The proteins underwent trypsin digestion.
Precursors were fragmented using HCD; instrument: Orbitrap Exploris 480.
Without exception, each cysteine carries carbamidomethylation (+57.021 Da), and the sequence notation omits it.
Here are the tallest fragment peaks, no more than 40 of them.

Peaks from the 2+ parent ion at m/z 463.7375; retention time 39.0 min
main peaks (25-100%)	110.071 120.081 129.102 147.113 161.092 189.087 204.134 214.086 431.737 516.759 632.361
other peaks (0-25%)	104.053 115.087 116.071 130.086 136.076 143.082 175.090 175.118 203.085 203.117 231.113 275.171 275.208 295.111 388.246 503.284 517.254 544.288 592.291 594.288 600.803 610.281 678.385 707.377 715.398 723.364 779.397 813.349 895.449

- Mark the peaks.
  120.081 [imm. F]; 129.102 [y1-H2O]; 632.361 [y5]; 431.737 [parent-CH4SO++]; 147.113 [y1]; 779.397 [y6]; 130.086 [y1-NH3]; 715.398 [y6-CH4SO]; 231.113 [b2-CH4SO]; 275.208 [y2]; 104.053 [imm. M]; 295.111 [b2]

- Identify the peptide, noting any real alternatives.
  1. FM(ox)DEIKK, 0.99

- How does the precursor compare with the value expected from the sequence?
  The calculated value is m/z 463.7362, and the resulting error is +2.7 ppm.